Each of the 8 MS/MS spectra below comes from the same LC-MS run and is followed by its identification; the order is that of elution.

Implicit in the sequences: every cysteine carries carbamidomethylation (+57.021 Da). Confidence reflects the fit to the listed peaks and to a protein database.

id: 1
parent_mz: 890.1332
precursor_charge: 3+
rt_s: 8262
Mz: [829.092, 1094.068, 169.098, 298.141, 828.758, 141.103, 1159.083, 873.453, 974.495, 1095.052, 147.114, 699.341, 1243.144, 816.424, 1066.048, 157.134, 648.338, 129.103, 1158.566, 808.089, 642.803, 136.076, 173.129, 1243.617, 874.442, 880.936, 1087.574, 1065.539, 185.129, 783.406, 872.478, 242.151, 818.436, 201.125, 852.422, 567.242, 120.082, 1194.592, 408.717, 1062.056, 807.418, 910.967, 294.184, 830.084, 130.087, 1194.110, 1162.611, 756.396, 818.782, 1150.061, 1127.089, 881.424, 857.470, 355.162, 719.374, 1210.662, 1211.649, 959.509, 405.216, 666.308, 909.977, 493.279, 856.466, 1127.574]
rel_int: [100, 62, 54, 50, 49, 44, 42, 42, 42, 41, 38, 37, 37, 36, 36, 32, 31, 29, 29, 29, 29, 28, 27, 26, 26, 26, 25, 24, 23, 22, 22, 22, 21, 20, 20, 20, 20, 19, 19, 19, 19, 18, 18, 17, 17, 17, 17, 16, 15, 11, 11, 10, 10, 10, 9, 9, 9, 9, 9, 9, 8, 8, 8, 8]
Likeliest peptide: IAPAEGPDVSERM[Oxidation]VIITGPPEAQFK
Estimated confidence: very high, 99%
Modifications: oxidation on M13; Precursor error: +7.5 ppm; Bonds covered: 15 of 24; Residues whose order the peaks leave open: I1-A2, P7-D8, S10-I15, P20-E21, A22-Q23
Peak identities: [(147.114, "y1 +K"), (294.184, "y2 +F"), (493.279, "y4 +AQ"), (719.374, "y6 +PE"), (816.424, "y7 +P"), (408.717, "y7^2"), (873.453, "y8 +G"), (974.495, "y9 +T"), (1087.574, "y10 +I"), (909.977, "y16^2"), (959.509, "y17^2 +V"), (1065.539, "y19^2 +PD"), (1094.068, "y20^2 +G"), (1158.566, "y21^2 +E"), (1194.110, "y22^2 +A"), (828.758, "y23^3 +P"), (185.129, "b2 +IA"), (129.103, "y1-H2O"), (130.087, "y1-NH3"), (405.216, "y3-NH3"), (857.470, "y15-H2O^2"), (1062.056, "y20-CH4SO^2"), (1150.061, "y21-NH3^2"), (157.134, "a2"), (298.141, "internal-PAE"), (355.162, "internal-PAEG"), (567.242, "internal-PAEGPD"), (120.082, "immonium F"), (829.092, "y23^3 isotope"), (1066.048, "y19^2 isotope")]

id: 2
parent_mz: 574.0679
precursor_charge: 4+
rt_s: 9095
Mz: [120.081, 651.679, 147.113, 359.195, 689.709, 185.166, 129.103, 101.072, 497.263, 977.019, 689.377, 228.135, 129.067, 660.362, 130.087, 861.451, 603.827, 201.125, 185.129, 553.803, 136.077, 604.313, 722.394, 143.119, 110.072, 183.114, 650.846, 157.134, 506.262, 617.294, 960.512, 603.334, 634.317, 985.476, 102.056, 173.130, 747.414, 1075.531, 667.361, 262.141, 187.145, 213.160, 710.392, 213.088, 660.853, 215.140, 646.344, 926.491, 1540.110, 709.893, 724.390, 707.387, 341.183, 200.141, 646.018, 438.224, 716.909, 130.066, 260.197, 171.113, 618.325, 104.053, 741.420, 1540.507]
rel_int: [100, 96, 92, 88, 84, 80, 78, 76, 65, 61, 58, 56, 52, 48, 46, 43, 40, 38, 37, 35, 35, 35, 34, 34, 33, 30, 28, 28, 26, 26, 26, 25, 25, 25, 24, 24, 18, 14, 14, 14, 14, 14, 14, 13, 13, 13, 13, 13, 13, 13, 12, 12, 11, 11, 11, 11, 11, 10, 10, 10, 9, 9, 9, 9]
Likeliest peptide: GAVITQIRLEHDVNIQFPDK
Estimated confidence: very high, 99%
Modifications: none; Precursor error: +8.7 ppm; Bonds covered: 13 of 19; Residues whose order the peaks leave open: G1-A2, Q6-H11
Peak identities: [(147.113, "y1 +K"), (262.141, "y2 +D"), (359.195, "y3 +P"), (506.262, "y4 +F"), (634.317, "y5 +Q"), (747.414, "y6 +I"), (861.451, "y7 +N"), (960.512, "y8 +V"), (1075.531, "y9 +D"), (926.491, "y15^2"), (977.019, "y16^2 +T"), (651.679, "y16^3"), (689.377, "y17^3 +I"), (722.394, "y18^3 +V"), (129.067, "b2 +GA"), (228.135, "b3 +V"), (667.361, "b12^2"), (716.909, "b13^2 +V"), (129.103, "y1-H2O"), (130.087, "y1-NH3"), (341.183, "y3-H2O"), (617.294, "y5-NH3"), (101.072, "a2"), (200.141, "a3"), (143.119, "internal-AV-CO"), (171.113, "internal-AV"), (185.166, "internal-VI-CO"), (187.145, "internal-IT-CO"), (213.088, "internal-PD"), (213.160, "internal-VI"), (215.140, "internal-IT"), (102.056, "immonium E"), (110.072, "immonium H"), (120.081, "immonium F"), (689.709, "y17^3 isotope")]

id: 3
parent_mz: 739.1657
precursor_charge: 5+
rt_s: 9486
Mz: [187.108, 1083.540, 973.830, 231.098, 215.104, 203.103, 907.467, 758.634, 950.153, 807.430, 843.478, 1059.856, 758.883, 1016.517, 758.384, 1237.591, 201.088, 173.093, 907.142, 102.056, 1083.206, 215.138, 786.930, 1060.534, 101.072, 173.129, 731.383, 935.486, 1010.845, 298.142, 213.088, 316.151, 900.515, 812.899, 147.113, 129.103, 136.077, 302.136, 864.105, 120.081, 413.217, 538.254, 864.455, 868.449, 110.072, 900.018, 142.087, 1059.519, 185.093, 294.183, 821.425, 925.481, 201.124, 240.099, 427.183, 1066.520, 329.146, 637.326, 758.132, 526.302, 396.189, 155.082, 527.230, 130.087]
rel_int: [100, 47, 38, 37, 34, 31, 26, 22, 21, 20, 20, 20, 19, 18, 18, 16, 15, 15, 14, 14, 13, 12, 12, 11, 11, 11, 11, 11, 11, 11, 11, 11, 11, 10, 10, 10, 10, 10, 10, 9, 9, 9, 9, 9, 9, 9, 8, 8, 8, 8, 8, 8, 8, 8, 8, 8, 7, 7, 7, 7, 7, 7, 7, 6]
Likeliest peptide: DVTEAEQAEEQARQEEQVVRQQELDNLLHEK
Estimated confidence: high, 90%
Modifications: none; Precursor error: +5.4 ppm; Bonds covered: 14 of 30; Residues whose order the peaks leave open: D1-V2, A12-L24, D25-L27, H29-E30
Peak identities: [(147.113, "y1 +K"), (413.217, "y3 +HE"), (526.302, "y4 +L"), (868.449, "y7 +DNL"), (821.425, "y20^3"), (864.105, "y21^3 +Q"), (907.142, "y22^3 +E"), (950.153, "y23^3 +E"), (973.830, "y24^3 +A"), (1016.517, "y25^3 +Q"), (1059.519, "y26^3 +E"), (1083.206, "y27^3 +A"), (215.104, "b2 +DV"), (316.151, "b3 +T"), (129.103, "y1-H2O"), (130.087, "y1-NH3"), (396.189, "y3-NH3"), (298.142, "b3-H2O"), (427.183, "b4-H2O"), (187.108, "a2"), (302.136, "internal-TEA"), (329.146, "internal-AEQ"), (101.072, "immonium Q"), (102.056, "immonium E"), (110.072, "immonium H"), (1059.856, "y26^3 isotope"), (1083.540, "y27^3 isotope")]

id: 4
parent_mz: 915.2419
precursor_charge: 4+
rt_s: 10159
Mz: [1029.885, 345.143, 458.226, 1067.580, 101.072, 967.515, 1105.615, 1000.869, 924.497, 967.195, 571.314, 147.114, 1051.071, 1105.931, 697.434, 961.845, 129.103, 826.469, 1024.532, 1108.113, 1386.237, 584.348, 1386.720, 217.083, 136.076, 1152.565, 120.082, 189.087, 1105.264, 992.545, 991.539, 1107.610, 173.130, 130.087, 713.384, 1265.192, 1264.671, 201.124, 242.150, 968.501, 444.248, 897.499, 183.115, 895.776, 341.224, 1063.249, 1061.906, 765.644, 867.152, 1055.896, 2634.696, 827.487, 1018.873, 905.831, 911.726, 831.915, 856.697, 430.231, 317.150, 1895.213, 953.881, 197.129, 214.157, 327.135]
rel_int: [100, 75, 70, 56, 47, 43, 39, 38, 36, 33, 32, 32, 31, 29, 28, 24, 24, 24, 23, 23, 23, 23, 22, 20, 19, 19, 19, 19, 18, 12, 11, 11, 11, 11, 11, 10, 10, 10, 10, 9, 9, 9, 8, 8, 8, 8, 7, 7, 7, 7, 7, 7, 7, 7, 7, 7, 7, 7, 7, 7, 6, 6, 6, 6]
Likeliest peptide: SEQLLSTQGDASQVIGPLTEGQRRNVAVVNSLYK
Estimated confidence: high, 90%
Modifications: none; Precursor error: +7.2 ppm; Bonds covered: 11 of 33; Residues whose order the peaks leave open: S1-E2, G9-D10, A11-V14, G16-Y33
Peak identities: [(147.114, "y1 +K"), (1051.071, "y19^2"), (1107.610, "y20^2 +I"), (867.152, "y24^3"), (1386.237, "y26^2 +GD"), (924.497, "y26^3"), (967.195, "y27^3 +Q"), (1000.869, "y28^3 +T"), (1029.885, "y29^3 +S"), (1067.580, "y30^3 +L"), (1105.264, "y31^3 +L"), (217.083, "b2 +SE"), (345.143, "b3 +Q"), (458.226, "b4 +L"), (571.314, "b5 +L"), (129.103, "y1-H2O"), (130.087, "y1-NH3"), (327.135, "b3-H2O"), (189.087, "a2"), (317.150, "a3"), (430.231, "a4"), (173.130, "internal-LS-CO"), (183.115, "internal-LS-H2O"), (201.124, "internal-LS"), (214.157, "internal-QL-CO"), (242.150, "internal-QL"), (101.072, "immonium Q"), (136.076, "immonium Y"), (1108.113, "y20^2 isotope")]

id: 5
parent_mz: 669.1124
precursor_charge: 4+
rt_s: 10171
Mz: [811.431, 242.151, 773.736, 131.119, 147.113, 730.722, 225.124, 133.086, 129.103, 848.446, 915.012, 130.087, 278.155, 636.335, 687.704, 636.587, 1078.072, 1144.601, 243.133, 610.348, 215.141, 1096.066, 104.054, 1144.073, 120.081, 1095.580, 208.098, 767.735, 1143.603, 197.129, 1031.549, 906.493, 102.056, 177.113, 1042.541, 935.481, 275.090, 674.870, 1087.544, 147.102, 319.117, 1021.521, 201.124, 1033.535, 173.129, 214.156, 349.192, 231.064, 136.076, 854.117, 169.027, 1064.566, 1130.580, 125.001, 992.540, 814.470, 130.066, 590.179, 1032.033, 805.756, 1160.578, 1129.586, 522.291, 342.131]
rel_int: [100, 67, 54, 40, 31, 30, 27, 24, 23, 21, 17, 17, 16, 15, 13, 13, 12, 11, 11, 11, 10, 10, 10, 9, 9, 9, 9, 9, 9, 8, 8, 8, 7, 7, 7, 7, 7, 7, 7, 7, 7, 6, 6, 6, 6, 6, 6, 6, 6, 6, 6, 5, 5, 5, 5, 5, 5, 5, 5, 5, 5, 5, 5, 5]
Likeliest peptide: LQLEETMPSPYGRRIIPEITAMK
Estimated confidence: high, 90%
Modifications: none; Precursor error: +6.5 ppm; Bonds covered: 9 of 22; Residues whose order the peaks leave open: T6-M7, P8-T20
Peak identities: [(147.113, "y1 +K"), (278.155, "y2 +M"), (349.192, "y3 +A"), (915.012, "y16^2"), (610.348, "y16^3"), (687.704, "y18^3 +TM"), (1095.580, "y19^2 +E"), (730.722, "y19^3"), (773.736, "y20^3 +E"), (811.431, "y21^3 +L"), (854.117, "y22^3 +Q"), (242.151, "b2 +LQ"), (129.103, "y1-H2O"), (130.087, "y1-NH3"), (906.493, "y16-NH3^2"), (225.124, "b2-NH3"), (214.156, "a2"), (197.129, "internal-IT-H2O"), (215.141, "internal-IT"), (243.133, "internal-LE"), (102.056, "immonium E"), (104.054, "immonium M"), (136.076, "immonium Y")]

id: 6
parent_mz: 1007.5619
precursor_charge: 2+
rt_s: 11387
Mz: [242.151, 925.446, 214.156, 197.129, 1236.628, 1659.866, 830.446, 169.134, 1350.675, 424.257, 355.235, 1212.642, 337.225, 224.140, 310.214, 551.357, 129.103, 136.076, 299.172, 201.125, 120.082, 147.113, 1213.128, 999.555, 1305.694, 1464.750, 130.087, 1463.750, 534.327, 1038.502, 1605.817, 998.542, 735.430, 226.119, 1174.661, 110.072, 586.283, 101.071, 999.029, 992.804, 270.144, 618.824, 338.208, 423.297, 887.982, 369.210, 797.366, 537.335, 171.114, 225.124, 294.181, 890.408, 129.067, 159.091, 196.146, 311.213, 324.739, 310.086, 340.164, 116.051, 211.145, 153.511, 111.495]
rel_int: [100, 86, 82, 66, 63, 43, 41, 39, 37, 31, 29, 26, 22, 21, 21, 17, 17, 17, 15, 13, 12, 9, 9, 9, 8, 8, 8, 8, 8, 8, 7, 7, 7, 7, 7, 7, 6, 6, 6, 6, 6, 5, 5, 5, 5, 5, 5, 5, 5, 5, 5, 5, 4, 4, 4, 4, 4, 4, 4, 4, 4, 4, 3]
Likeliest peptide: QIIPVINPTLPQNFYEK
Estimated confidence: very high, 99%
Modifications: none; Precursor error: +7.8 ppm; Bonds covered: 8 of 16; Residues whose order the peaks leave open: Q1-I2, P4-V5, P8-L10, P11-N13, F14-E16
Peak identities: [(147.113, "y1 +K"), (586.283, "y4 +FYE"), (925.446, "y7 +PQN"), (1236.628, "y10 +PTL"), (618.824, "y10^2"), (1350.675, "y11 +N"), (1463.750, "y12 +I"), (1659.866, "y14 +PV"), (830.446, "y14^2"), (242.151, "b2 +QI"), (355.235, "b3 +I"), (551.357, "b5 +PV"), (129.103, "y1-H2O"), (130.087, "y1-NH3"), (224.140, "b2-H2O"), (225.124, "b2-NH3"), (337.225, "b3-H2O"), (338.208, "b3-NH3"), (534.327, "b5-NH3"), (101.071, "a1"), (214.156, "a2"), (998.542, "prec-H2O^2"), (169.134, "internal-PV-CO"), (197.129, "internal-PV"), (211.145, "internal-IP"), (226.119, "internal-PQ"), (310.214, "internal-IPV"), (340.164, "internal-PQN"), (423.297, "internal-IIPV"), (424.257, "internal-PVIN"), (120.082, "immonium F"), (136.076, "immonium Y"), (1464.750, "y12 isotope")]

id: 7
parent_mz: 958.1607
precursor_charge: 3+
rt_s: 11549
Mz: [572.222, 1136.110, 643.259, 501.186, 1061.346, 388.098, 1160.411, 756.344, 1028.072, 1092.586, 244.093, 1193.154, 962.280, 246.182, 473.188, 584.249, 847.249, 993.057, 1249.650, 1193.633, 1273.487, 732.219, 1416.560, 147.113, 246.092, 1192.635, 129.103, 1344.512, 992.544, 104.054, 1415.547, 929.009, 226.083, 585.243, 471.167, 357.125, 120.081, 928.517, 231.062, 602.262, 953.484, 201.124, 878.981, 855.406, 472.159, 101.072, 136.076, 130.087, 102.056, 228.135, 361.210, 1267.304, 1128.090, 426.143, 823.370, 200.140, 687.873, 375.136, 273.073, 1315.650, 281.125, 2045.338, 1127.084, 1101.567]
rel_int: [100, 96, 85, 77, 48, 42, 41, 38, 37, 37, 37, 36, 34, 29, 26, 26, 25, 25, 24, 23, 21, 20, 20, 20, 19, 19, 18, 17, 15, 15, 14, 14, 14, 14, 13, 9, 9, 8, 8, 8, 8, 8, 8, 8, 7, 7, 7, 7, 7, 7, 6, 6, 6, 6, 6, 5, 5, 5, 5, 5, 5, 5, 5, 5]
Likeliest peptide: ENMNLSEAQVQALALSRQASQELDVK
Estimated confidence: high, 90%
Modifications: none; Precursor error: +7.2 ppm; Bonds covered: 12 of 25; Residues whose order the peaks leave open: E1-N2, Q11-L23
Peak identities: [(147.113, "y1 +K"), (246.182, "y2 +V"), (361.210, "y3 +D"), (878.981, "y16^2"), (928.517, "y17^2 +V"), (992.544, "y18^2 +Q"), (1028.072, "y19^2 +A"), (1092.586, "y20^2 +E"), (1136.110, "y21^2 +S"), (1192.635, "y22^2 +L"), (1249.650, "y23^2 +N"), (244.093, "b2 +EN"), (375.136, "b3 +M"), (602.262, "b5 +NL"), (129.103, "y1-H2O"), (130.087, "y1-NH3"), (1127.084, "y21-H2O^2"), (226.083, "b2-H2O"), (357.125, "b3-H2O"), (471.167, "b4-H2O"), (472.159, "b4-NH3"), (584.249, "b5-H2O"), (585.243, "b5-NH3"), (102.056, "a1"), (101.072, "immonium Q"), (104.054, "immonium M")]

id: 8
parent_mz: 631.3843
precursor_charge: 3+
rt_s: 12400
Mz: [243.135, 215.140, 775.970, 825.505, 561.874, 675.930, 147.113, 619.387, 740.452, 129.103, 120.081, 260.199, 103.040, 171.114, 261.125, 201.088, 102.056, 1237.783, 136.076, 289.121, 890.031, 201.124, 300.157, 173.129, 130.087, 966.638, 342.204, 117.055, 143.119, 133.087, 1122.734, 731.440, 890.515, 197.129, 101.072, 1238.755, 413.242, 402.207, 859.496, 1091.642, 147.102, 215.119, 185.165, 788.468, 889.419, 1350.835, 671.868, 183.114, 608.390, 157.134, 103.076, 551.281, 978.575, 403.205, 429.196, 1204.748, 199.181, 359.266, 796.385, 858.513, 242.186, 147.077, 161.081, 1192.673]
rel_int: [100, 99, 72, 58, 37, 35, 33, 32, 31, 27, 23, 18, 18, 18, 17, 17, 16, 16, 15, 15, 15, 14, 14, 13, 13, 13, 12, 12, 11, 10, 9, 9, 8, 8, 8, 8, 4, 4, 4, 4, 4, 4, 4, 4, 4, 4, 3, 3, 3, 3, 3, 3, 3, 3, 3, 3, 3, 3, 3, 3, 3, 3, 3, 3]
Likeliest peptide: LEVAELN[Deamidated]GVPRLLQVLK
Estimated confidence: very high, 99%
Modifications: deamidation on N7; Precursor error: +8.9 ppm; Bonds covered: 10 of 16; Residues whose order the peaks leave open: G8-Q14
Peak identities: [(147.113, "y1 +K"), (260.199, "y2 +L"), (359.266, "y3 +V"), (1122.734, "y10"), (561.874, "y10^2"), (619.387, "y11^2 +N[Deamidated]"), (675.930, "y12^2 +L"), (740.452, "y13^2 +E"), (775.970, "y14^2 +A"), (825.505, "y15^2 +V"), (890.031, "y16^2 +E"), (243.135, "b2 +LE"), (342.204, "b3 +V"), (413.242, "b4 +A"), (129.103, "y1-H2O"), (130.087, "y1-NH3"), (242.186, "y2-H2O"), (731.440, "y13-H2O^2"), (215.140, "a2"), (143.119, "internal-VA-CO"), (171.114, "internal-VA"), (197.129, "internal-VP"), (201.088, "internal-AE"), (300.157, "internal-EVA"), (608.390, "internal-PRLLQ"), (101.072, "immonium Q"), (102.056, "immonium E")]

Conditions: Organism of origin: Homo sapiens. Conditions of this sample: method: Q Exactive, LC-MS/MS. The proteins underwent trypsin digestion. Note that fragmentation was by HCD.